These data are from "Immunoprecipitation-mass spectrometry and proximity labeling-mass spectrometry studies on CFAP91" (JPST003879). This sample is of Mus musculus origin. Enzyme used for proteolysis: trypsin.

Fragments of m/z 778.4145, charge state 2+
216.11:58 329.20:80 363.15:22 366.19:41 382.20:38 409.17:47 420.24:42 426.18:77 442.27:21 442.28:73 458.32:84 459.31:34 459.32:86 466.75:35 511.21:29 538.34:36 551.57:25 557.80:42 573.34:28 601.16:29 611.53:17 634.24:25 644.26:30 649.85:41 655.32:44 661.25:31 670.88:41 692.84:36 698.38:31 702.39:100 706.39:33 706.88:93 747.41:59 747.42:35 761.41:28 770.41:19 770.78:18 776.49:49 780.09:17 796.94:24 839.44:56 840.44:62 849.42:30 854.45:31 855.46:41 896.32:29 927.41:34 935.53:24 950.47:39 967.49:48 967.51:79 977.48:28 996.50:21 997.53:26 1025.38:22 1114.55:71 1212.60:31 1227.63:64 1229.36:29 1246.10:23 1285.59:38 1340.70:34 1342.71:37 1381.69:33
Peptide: (cam)-SALLFQHEDLIGR
Est. probability: 70%
Also possible: none
Fragment matches: 442.27 b4, 573.34 y5, 670.88 y11²⁺, 702.39 y6, 706.39 y12²⁺, 839.44 y7, 854.45 b7, 950.47 y8-NH3, 967.49 y8, 1114.55 y9, 1227.63 y10, 1381.69 b12